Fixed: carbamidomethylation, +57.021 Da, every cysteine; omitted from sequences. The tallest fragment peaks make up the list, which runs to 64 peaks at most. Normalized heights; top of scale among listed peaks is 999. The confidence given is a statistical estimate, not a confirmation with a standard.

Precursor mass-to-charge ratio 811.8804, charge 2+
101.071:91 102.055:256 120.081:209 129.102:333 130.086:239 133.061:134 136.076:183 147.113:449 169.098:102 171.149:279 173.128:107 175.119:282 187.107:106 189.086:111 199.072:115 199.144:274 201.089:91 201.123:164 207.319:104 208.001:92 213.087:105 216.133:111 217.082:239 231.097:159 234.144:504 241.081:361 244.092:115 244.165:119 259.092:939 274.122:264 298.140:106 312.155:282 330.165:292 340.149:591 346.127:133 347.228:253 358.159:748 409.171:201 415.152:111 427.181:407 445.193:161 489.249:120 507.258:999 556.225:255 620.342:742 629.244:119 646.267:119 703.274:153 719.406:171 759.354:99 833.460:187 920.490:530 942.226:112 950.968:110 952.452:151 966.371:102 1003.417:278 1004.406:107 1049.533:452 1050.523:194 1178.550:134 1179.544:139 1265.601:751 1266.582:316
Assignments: 102.06 (immonium E), 129.10 (y1-H2O), 130.09 (y1-NH3), 147.11 (y1), 169.10 (VS-H2O internal), 173.13 (TV-CO internal), 187.11 (VS internal), 189.09 (SE-CO internal), 199.07 (SE-H2O internal), 201.12 (TV internal), 216.13 (y2-H2O), 217.08 (SE internal), 231.10 (a2), 234.14 (y2), 241.08 (b2-H2O), 259.09 (b2), 274.12 (LC internal), 330.17 (a3), 340.15 (b3-H2O), 346.13 (SEE internal), 347.23 (y3), 358.16 (b3), 427.18 (b4-H2O), 445.19 (b4), 489.25 (y4-H2O), 507.26 (y4), 556.23 (b5-H2O), 620.34 (y5), 703.27 (b6), 719.41 (y6), 833.46 (y7), 920.49 (y8), 1003.42 (b9), 1049.53 (y9), 1265.60 (y11)
ID: [Formyl]-ETVSEESNVLCLSK, probability 90%
Chemical formula: C66H111N17O28S; Calculated mass: 1621.7505 Da; Precursor error: -2.6 ppm; Protein: Elongation factor 2 (EEF2, P13639); Residues: 581-594; Taxon: Homo sapiens; Observed mass: 1621.746 Da

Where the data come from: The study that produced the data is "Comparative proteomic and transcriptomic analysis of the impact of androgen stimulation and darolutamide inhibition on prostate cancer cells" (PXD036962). The sample under study is from Homo sapiens. Digestion protease: trypsin. Instrument: Q Exactive Plus (fragmentation by HCD).